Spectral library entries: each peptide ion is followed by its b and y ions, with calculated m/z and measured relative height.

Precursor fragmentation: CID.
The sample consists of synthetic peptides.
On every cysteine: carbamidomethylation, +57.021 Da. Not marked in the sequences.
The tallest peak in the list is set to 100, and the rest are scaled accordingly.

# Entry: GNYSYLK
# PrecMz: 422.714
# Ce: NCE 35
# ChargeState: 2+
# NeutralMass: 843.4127
m/z & 相対強度 & 帰属 \\
147.113 & 25 & y1 \\
172.072 & 28 & b2 \\
255.650 & 1 & y4++ \\
260.197 & 12 & y2 \\
335.135 & 20 & b3 \\
337.181 & 8 & y5++ \\
394.203 & 10 & y6++ \\
423.260 & 1 & y3 \\
510.292 & 51 & y4 \\
585.230 & 2 & b5 \\
673.356 & 100 & y5 \\
698.314 & 10 & b6 \\
787.398 & 1 & y6 \\

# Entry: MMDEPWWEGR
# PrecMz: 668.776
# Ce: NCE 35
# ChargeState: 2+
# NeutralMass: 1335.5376
m/z & 相対強度 & 帰属 \\
232.140 & 4 & y2 \\
263.088 & 8 & b2 \\
361.183 & 10 & y3 \\
367.174 & 1 & y5++ \\
378.115 & 12 & b3 \\
415.701 & 4 & y6++ \\
480.222 & 2 & y7++ \\
507.158 & 27 & b4 \\
537.736 & 1 & y8++ \\
547.262 & 13 & y4 \\
603.256 & 5 & y9++ \\
604.211 & 2 & b5 \\
733.342 & 6 & y5 \\
790.290 & 5 & b6 \\
830.394 & 100 & y6 \\
959.437 & 13 & y7 \\
976.369 & 8 & b7 \\
1074.464 & 48 & y8 \\
1105.412 & 7 & b8 \\
1162.433 & 1 & b9 \\
1205.504 & 5 & y9 \\

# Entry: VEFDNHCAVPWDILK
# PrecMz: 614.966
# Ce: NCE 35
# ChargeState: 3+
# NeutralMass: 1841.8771
m/z & 相対強度 & 帰属 \\
187.144 & 1 & y3++ \\
229.118 & 9 & b2 \\
260.197 & 2 & y2 \\
373.281 & 3 & y3 \\
376.187 & 1 & b3 \\
386.224 & 23 & y6++ \\
435.758 & 2 & y7++ \\
471.276 & 1 & y8++ \\
487.195 & 14 & b8++ \\
488.308 & 2 & y4 \\
491.214 & 2 & b4 \\
536.729 & 35 & b9++ \\
551.292 & 4 & y9++ \\
585.256 & 3 & b10++ \\
674.387 & 3 & y5 \\
676.843 & 4 & y11++ \\
678.296 & 2 & b11++ \\
734.356 & 6 & y12++ \\
735.809 & 4 & b12++ \\
742.315 & 1 & b6 \\
771.440 & 55 & y6 \\
807.890 & 100 & y13++ \\
848.893 & 2 & b14++ \\
870.508 & 3 & y7 \\
872.412 & 12 & y14++ \\
902.346 & 1 & b7 \\
941.545 & 2 & y8 \\
973.383 & 8 & b8 \\
1072.452 & 7 & b9 \\
1101.576 & 1 & y9 \\
1169.504 & 1 & b10 \\
1355.584 & 1 & b11 \\
1470.611 & 1 & b12 \\

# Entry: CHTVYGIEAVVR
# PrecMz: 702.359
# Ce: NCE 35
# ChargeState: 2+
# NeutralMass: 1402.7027
m/z & 相対強度 & 帰属 \\
274.187 & 3 & y2 \\
298.097 & 41 & b2 \\
372.224 & 4 & y7++ \\
373.256 & 8 & y3 \\
399.145 & 21 & b3 \\
416.195 & 2 & b7++ \\
444.293 & 17 & y4 \\
498.213 & 22 & b4 \\
503.290 & 12 & y9++ \\
516.234 & 7 & b9++ \\
565.769 & 8 & b10++ \\
573.336 & 50 & y5 \\
615.303 & 18 & b11++ \\
622.343 & 11 & y11++ \\
661.276 & 41 & b5 \\
686.420 & 26 & y6 \\
718.298 & 6 & b6 \\
743.441 & 51 & y7 \\
831.382 & 12 & b7 \\
906.504 & 100 & y8 \\
960.424 & 10 & b8 \\
1005.573 & 35 & y9 \\
1031.462 & 6 & b9 \\
1106.620 & 65 & y10 \\
1130.530 & 5 & b10 \\
1229.598 & 20 & b11 \\
1243.679 & 1 & y11 \\

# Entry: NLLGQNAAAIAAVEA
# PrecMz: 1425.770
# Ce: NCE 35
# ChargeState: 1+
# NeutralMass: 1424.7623
m/z & 相対強度 & 帰属 \\
398.240 & 1 & b4 \\
460.240 & 1 & y5 \\
526.298 & 1 & b5 \\
573.324 & 1 & y6 \\
640.341 & 1 & b6 \\
644.361 & 1 & y7 \\
711.378 & 3 & b7 \\
715.398 & 1 & y8 \\
782.416 & 3 & b8 \\
786.436 & 1 & y9 \\
853.453 & 9 & b9 \\
900.479 & 1 & y10 \\
966.537 & 30 & b10 \\
1028.537 & 1 & y11 \\
1037.574 & 22 & b11 \\
1085.559 & 2 & y12 \\
1108.611 & 36 & b12 \\
1198.643 & 3 & y13 \\
1207.679 & 100 & b13 \\
1311.727 & 1 & y14 \\
1336.722 & 56 & b14 \\

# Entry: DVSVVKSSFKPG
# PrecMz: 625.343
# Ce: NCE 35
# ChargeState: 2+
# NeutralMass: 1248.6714
m/z & 相対強度 & 帰属 \\
215.103 & 6 & b2 \\
301.187 & 5 & y3 \\
302.135 & 6 & b3 \\
358.203 & 1 & b7++ \\
375.711 & 1 & y7++ \\
401.203 & 8 & b4 \\
425.245 & 2 & y8++ \\
448.255 & 2 & y4 \\
474.779 & 5 & y9++ \\
475.253 & 5 & b9++ \\
500.271 & 11 & b5 \\
518.295 & 28 & y10++ \\
535.287 & 5 & y5 \\
539.301 & 2 & b10++ \\
567.830 & 31 & y11++ \\
587.827 & 12 & b11++ \\
628.366 & 1 & b6 \\
715.398 & 6 & b7 \\
750.414 & 26 & y7 \\
802.430 & 5 & b8 \\
849.483 & 28 & y8 \\
948.551 & 4 & y9 \\
949.499 & 21 & b9 \\
1035.583 & 10 & y10 \\
1077.594 & 100 & b10 \\
1134.652 & 1 & y11 \\

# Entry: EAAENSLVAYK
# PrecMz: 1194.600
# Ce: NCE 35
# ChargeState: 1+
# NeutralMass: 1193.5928
m/z & 相対強度 & 帰属 \\
381.213 & 43 & y3 \\
401.167 & 4 & b4 \\
480.282 & 100 & y4 \\
515.210 & 24 & b5 \\
593.366 & 36 & y5 \\
602.242 & 11 & b6 \\
680.398 & 81 & y6 \\
715.326 & 26 & b7 \\
794.441 & 78 & y7 \\
814.394 & 41 & b8 \\
885.431 & 45 & b9 \\
923.483 & 30 & y8 \\
994.520 & 50 & y9 \\
1048.495 & 36 & b10 \\
1065.557 & 45 & y10 \\

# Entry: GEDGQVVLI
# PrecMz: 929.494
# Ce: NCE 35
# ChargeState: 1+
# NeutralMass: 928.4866
m/z & 相対強度 & 帰属 \\
302.098 & 1 & b3 \\
344.254 & 1 & y3 \\
359.120 & 2 & b4 \\
443.323 & 1 & y4 \\
487.178 & 4 & b5 \\
571.381 & 1 & y5 \\
586.247 & 20 & b6 \\
628.403 & 1 & y6 \\
685.315 & 56 & b7 \\
743.430 & 1 & y7 \\
798.399 & 100 & b8 \\
872.472 & 1 & y8 \\

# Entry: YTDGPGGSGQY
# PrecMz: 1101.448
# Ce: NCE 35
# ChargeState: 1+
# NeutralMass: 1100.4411
m/z & 相対強度 & 帰属 \\
310.140 & 1 & y2 \\
367.161 & 1 & y3 \\
380.145 & 1 & b3 \\
437.167 & 1 & b4 \\
454.193 & 1 & y4 \\
511.215 & 4 & y5 \\
534.219 & 1 & b5 \\
568.236 & 3 & y6 \\
591.241 & 7 & b6 \\
648.262 & 20 & b7 \\
665.289 & 72 & y7 \\
722.310 & 70 & y8 \\
735.294 & 23 & b8 \\
792.316 & 16 & b9 \\
837.337 & 46 & y9 \\
920.374 & 100 & b10 \\
938.385 & 11 & y10 \\

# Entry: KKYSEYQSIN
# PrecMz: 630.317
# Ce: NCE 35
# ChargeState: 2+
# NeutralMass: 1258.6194
m/z & 相対強度 & 帰属 \\
246.145 & 5 & y2 \\
257.197 & 5 & b2 \\
318.671 & 1 & b5++ \\
333.177 & 4 & y3 \\
400.203 & 2 & b6++ \\
420.261 & 9 & b3 \\
461.235 & 6 & y4 \\
464.232 & 6 & b7++ \\
507.748 & 19 & b8++ \\
564.290 & 100 & b9++ \\
566.269 & 3 & y9++ \\
624.299 & 1 & y5 \\
636.335 & 20 & b5 \\
753.341 & 2 & y6 \\
799.398 & 27 & b6 \\
840.373 & 3 & y7 \\
927.457 & 45 & b7 \\
1003.437 & 7 & y8 \\
1014.489 & 22 & b8 \\
1127.573 & 28 & b9 \\
1131.532 & 10 & y9 \\